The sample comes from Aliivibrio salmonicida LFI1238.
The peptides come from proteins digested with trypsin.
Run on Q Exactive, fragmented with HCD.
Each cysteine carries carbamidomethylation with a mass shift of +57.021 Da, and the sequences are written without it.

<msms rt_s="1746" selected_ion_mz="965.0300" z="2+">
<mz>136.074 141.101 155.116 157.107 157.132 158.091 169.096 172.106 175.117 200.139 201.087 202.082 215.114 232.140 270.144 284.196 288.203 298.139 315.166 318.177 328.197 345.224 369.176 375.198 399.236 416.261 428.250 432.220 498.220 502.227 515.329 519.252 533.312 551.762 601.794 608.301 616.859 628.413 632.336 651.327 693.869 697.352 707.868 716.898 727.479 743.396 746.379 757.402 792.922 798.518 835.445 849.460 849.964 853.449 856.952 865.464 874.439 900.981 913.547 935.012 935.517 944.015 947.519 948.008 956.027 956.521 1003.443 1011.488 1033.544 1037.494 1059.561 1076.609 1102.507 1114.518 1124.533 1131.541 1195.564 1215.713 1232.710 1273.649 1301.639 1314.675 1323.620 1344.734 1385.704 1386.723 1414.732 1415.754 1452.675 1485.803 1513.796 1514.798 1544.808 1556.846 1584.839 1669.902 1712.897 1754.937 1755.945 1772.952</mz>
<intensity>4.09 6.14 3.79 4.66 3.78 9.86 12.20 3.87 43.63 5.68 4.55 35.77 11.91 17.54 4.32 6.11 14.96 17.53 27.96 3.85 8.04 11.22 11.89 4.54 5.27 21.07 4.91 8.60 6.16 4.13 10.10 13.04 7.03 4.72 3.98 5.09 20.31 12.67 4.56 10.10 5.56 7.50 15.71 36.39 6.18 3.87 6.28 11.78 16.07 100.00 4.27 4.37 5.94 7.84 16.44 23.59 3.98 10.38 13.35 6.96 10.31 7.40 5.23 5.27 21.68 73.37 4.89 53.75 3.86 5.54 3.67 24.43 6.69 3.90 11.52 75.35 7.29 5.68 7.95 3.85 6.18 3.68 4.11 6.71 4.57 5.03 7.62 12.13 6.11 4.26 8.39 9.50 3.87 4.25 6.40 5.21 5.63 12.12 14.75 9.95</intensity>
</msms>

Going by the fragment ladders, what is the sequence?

The precursor appears at m/z 965.0300 with charge 2+; its neutral mass is 1928.045 Da.

y series, reading in from the C-terminus, initial value water plus a proton (19.018):
y1 175.117: +156.099 = R
y2 232.140: +57.023 = G
y3 345.224: +113.084 = L/I
y4 416.261: +71.037 = A
y5 515.329: +99.068 = V
y6 628.413: +113.084 = L/I
y7 727.479: +99.066 = V
y8 798.518: +71.039 = A
y9 913.547: +115.029 = D
y10 1076.609: +163.062 = Y
y11 1232.710: +156.101 = R
Subtracting the last y ion from MH+: 696.34 = a stretch of undetermined residues

We read the b series from the N-terminus, starting from a proton (1.007):
b2 200.139: +199.132 = a gap consistent with A + K
b 697.352: +497.213 = a stretch of undetermined residues
b 853.449: +156.097 = R
b 1131.541: +278.092 = a gap consistent with D + Y, or F + M, or M + M(+15.99)
b 1301.639: +170.098 = a gap consistent with A + V, or G + L/I
b 1414.732: +113.093 = L/I
b 1513.796: +99.064 = V
b 1584.839: +71.043 = A
b 1754.937: +170.098 = a gap consistent with A + V, or G + L/I
MH+ - H2O - last b ion: 156.11 = R

These singly charged ions give only part of the sequence: [199.132][497.213]RYDAVLVALGR. Each L may be isoleucine.

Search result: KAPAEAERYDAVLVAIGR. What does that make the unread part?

The gap of 199.132 is KA, calculated 199.132.
The gap of 497.213 is PAEAE, calculated 497.212.
Whole peptide: calculated 1928.048 Da, measured 1928.045.

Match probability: 0.99
Peak identities:
immonium Y	136.074
internal AP-CO	141.101
y1-H2O	157.107
y1-NH3	158.091
internal AP	169.096
y1	175.117
b2	200.139
internal AE	201.087
y2-NH3	215.114
y2	232.140
internal AVL	284.196
internal PAE	298.139
y3-NH3	328.197
y3	345.224
internal APAE	369.176
y4-NH3	399.236
y4	416.261
internal PAEAE	498.220
y5	515.329
b11++	601.794
y11++	616.859
y6	628.413
b12++	651.327
b7	697.352
b13++	707.868
y13++	716.898
y7	727.479
b14++	757.402
b15++	792.922
y8	798.518
b8-H2O	835.445
b16++	849.460
b16++ M+1	849.964
b8	853.449
y16-NH3++	856.952
y16++	865.464
y17++	900.981
y9	913.547
parent-H2O++	956.027
parent-NH3++	956.521
y10	1076.609
b10-NH3	1114.518
b10	1131.541
y11	1232.710
a12	1273.649
b12	1301.639
y12-NH3	1344.734
b13	1414.732
y13-NH3	1415.754
a14	1485.803
b14	1513.796
b14 M+1	1514.798
y14-NH3	1544.808
a15	1556.846
b15	1584.839
y16-NH3	1712.897
b17	1754.937
b17 M+1	1755.945